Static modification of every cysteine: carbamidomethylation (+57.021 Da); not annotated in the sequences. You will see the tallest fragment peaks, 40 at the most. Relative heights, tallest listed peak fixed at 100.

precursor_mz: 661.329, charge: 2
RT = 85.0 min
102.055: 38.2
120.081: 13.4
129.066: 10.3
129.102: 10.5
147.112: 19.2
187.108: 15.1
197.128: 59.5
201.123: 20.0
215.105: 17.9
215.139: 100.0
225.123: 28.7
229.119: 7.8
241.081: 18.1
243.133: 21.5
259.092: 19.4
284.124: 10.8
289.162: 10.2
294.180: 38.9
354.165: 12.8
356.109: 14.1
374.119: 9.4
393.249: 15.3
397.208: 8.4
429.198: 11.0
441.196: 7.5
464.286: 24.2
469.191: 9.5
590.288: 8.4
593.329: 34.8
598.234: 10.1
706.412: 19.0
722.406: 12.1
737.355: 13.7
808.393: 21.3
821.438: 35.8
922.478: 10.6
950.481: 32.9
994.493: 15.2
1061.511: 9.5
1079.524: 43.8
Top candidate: EIEEDIEAVFK, secure
Formula: C59H92N12O22; Intensity explained: 73%; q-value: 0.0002; Measured neutral mass: 1320.643 Da; Residues the ladder does not order: E1-I2
Ions assigned: a(2) at 215.139; y(9) at 1079.524; y(2) at 294.180; a(1) at 102.055; y(7) at 821.438; y(5) at 593.329; y(8) at 950.481; b(2)-H2O at 225.123; y(4) at 464.286; b(2) at 243.133; internal-DI-CO at 201.123; internal-EE at 259.092; y(1) at 147.112; y(6) at 706.412; internal-EE-H2O at 241.081; y(3) at 393.249; internal-EED-H2O at 356.109; immonium F at 120.081; b(3)-H2O at 354.165; internal-DIEA at 429.198; y(1)-H2O at 129.102; b(5)-H2O at 598.234; y(9)-H2O at 1061.511; internal-EED at 374.119; internal-DI at 229.119

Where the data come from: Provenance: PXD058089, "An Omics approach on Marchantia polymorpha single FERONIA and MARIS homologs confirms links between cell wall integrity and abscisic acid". Origin (species): Marchantia polymorpha. Sample details: run type: fraction series; material: thallus with rhizoids; pooled conditions: Tak-1, Tak-2, Mpfer-1, Mpmri-1; extract: strong cation exchange fractionation; fraction: SCX fraction 5. Proteins were digested with trypsin. Acquired on Q Exactive Plus with HCD.